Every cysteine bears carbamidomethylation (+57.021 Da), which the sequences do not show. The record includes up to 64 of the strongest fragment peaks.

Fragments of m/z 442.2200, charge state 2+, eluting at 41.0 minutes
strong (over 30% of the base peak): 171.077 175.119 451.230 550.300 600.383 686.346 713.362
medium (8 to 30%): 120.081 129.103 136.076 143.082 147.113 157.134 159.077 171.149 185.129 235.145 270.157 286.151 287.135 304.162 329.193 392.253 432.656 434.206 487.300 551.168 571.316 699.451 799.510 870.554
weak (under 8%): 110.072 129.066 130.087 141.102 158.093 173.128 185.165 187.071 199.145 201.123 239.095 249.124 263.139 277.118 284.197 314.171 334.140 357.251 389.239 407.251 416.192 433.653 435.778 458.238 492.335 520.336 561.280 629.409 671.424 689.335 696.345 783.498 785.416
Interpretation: [Acetyl]-QYVFER
ID confidence: 0.99
Alternative assignments: none in contention
Chemical formula: C41H58N10O12
Intensity explained: 51%
Cleavages seen: 5 of 5
Protein match: Beta-crystallin B3 (CRYBB3, P26998)
Organism: Homo sapiens
Residues whose order the peaks leave open: none
What each peak is:
713.362  y5
451.230  y3
171.077  b1
550.300  y4
175.119  y1
136.076  imm. Y
120.081  imm. F
143.082  a1
235.145  internal YV-CO
304.162  y2
287.135  y2-NH3
434.206  y3-NH3
286.151  y2-H2O
263.139  internal YV
249.124  internal FE-CO
277.118  internal FE
334.140  b2
158.093  y1-NH3

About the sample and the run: Sample origin: Homo sapiens. Proteolysis was carried out with trypsin. For these spectra the fragmentation method was HCD.